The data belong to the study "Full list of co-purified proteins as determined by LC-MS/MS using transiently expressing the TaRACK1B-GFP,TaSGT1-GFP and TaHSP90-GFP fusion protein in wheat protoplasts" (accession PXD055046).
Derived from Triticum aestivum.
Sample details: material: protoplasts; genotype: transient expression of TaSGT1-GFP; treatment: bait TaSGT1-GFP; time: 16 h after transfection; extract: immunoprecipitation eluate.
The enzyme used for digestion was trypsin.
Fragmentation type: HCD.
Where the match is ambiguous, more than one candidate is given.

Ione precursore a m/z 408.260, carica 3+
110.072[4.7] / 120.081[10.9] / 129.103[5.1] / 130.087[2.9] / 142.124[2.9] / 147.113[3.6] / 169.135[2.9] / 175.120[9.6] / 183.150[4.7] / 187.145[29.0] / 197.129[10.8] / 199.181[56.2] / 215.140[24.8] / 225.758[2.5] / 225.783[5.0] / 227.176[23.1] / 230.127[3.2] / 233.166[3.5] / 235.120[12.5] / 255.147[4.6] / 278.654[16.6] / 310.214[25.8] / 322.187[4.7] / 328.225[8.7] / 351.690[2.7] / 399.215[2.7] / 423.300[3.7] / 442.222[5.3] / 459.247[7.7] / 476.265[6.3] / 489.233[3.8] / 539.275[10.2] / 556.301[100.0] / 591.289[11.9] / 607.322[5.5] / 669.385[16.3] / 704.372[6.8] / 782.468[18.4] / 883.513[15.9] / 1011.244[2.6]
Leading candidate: ILLTLIPHFR [0.50]; LLLTLIPHFR [0.50]
Neutral mass: 1221.758 Da
Peak identities under the best match: 556.301 = y4 | 199.181 = a2 | 187.145 = int. LT-CO | 310.214 = int. LLT-H2O | 215.140 = int. LT | 227.176 = b2 | 782.468 = y6 | 278.654 = y4++ | 669.385 = y5 | 883.513 = y7 | 235.120 = int. PH | 120.081 = F immonium | 197.129 = int. LT-H2O | 539.275 = y4-NH3 | 175.120 = y1 | 328.225 = int. LLT | 459.247 = y3 | 442.222 = y3-NH3 | 322.187 = y2 | 110.072 = H immonium | 423.300 = b4-H2O | 230.127 = y3++